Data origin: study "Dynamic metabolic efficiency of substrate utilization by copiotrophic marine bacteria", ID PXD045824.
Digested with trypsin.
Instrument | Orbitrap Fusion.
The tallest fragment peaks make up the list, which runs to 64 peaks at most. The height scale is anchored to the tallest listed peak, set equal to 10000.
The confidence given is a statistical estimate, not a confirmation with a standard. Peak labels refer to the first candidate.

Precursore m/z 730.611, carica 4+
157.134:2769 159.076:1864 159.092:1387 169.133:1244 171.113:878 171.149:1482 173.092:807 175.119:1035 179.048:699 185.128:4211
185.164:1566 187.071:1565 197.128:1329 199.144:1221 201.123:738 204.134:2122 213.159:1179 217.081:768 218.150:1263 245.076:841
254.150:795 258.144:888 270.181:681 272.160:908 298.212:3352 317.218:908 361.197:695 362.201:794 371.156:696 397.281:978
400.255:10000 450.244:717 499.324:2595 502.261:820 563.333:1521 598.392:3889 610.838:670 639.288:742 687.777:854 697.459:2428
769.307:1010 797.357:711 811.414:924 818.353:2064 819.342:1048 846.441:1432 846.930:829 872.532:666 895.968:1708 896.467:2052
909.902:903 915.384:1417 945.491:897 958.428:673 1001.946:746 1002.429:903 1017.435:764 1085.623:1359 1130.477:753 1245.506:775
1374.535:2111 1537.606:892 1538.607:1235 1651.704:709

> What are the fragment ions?
y2	204.13
y4	400.26
y5	499.32
y6	598.39
y7	697.46
y11	1085.62
b2	187.07
b8	915.38
b10	1130.48
b11	1245.51
b12	1374.54
b12++	687.78
b13	1537.61
b13++	769.31
b18-NH3++	1017.44
a2	159.08
a3	272.16
int AL-CO	157.13
int VP-CO	169.13
int AV	171.11
int VV-CO	171.15
int AT	173.09
int AL	185.13
int VP	197.13
int VV	199.14
int TD	217.08
int DE	245.08
int PVG	254.15
int AVV	270.18
int LLA	298.21
b13 13C	1538.61

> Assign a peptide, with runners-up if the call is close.
DALEEHGYSQDEYLLATDTAVVVPVGK
Posterior probability: 99%

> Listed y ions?
y2, y4, y5, y6, y7 and y11.

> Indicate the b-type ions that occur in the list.
b2, b8, b10, b11, b12 and b13.